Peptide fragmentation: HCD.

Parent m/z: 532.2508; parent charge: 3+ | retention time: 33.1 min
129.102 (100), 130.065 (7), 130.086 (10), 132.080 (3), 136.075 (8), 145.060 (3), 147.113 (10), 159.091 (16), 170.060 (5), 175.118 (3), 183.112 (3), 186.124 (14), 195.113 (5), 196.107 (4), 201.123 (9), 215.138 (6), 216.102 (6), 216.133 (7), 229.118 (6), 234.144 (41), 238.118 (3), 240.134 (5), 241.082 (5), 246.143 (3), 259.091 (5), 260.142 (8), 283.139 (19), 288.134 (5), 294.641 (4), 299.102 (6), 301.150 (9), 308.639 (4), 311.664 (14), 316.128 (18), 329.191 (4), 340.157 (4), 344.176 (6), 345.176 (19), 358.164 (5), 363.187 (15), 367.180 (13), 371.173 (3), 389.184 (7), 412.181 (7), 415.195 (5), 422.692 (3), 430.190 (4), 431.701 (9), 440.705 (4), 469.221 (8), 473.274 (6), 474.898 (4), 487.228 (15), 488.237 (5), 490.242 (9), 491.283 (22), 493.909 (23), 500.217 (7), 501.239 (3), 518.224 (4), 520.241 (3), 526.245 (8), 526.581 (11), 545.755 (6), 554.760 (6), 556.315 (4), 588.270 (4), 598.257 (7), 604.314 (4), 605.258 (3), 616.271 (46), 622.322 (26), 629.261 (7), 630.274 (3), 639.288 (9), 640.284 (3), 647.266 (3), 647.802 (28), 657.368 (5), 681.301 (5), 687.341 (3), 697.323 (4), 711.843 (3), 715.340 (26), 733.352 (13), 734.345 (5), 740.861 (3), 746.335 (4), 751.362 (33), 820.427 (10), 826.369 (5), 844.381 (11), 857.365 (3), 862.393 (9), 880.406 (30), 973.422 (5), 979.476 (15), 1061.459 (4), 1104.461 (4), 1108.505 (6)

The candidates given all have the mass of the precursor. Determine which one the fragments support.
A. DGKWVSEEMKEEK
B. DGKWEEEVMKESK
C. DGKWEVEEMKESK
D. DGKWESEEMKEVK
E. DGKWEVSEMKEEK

C
In terms of matched b and y ions, the counts are 7 for A, 20 for B, 26 for C, 11 for D and 14 for E.

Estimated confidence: 0.99
Explained peaks: 129.10 (y_1-H2O) | 130.09 (y_1-NH3) | 145.06 (a_2) | 147.11 (y_1) | 159.09 (W immonium) | 186.12 (internal GK) | 201.12 (internal EV-CO) | 216.13 (y_2-H2O) | 229.12 (internal EV) | 234.14 (y_2) | 241.08 (internal EE-H2O) | 246.14 (y_4(2+)) | 259.09 (internal EE) | 260.14 (internal MK) | 283.14 (b_3-H2O) | 288.13 (internal WE-CO) | 301.15 (b_3) | 308.64 (b_5(2+)) | 311.66 (y_5(2+)) | 316.13 (internal WE) | 345.18 (y_3-H2O) | 363.19 (y_3) | 367.18 (y_6-H2O(2+)) | 371.17 (internal EMK-H2O) | 389.18 (internal EMK) | 415.20 (internal WEV) | 422.69 (b_7(2+)) | 431.70 (y_7-H2O(2+)) | 440.71 (y_7(2+)) | 469.22 (b_4-H2O) | 473.27 (y_4-H2O) | 474.90 (y_11(3+)) | 487.23 (b_4) | 490.24 (y_8(2+)) | 491.28 (y_4) | 493.91 (y_12(3+)) | 518.22 (internal EEMK) | 526.25 (precursor-H2O(3+)) | 526.58 (precursor-NH3(3+)) | 545.76 (y_9-H2O(2+)) | 554.76 (y_9(2+)) | 598.26 (b_5-H2O) | 604.31 (y_5-H2O) | 616.27 (b_5) | 622.32 (y_5) | 639.29 (y_10-NH3(2+)) | 647.80 (y_10(2+)) | 681.30 (b_11(2+)) | 687.34 (a_6) | 697.32 (b_6-H2O) | 711.84 (y_11(2+)) | 715.34 (b_6) | 733.35 (y_6-H2O) | 734.35 (y_6-NH3) | 751.36 (y_6) | 826.37 (b_7-H2O) | 844.38 (b_7) | 862.39 (y_7-H2O) | 880.41 (y_7) | 973.42 (b_8) | 979.48 (y_8) | 1104.46 (b_9) | 1108.51 (y_9)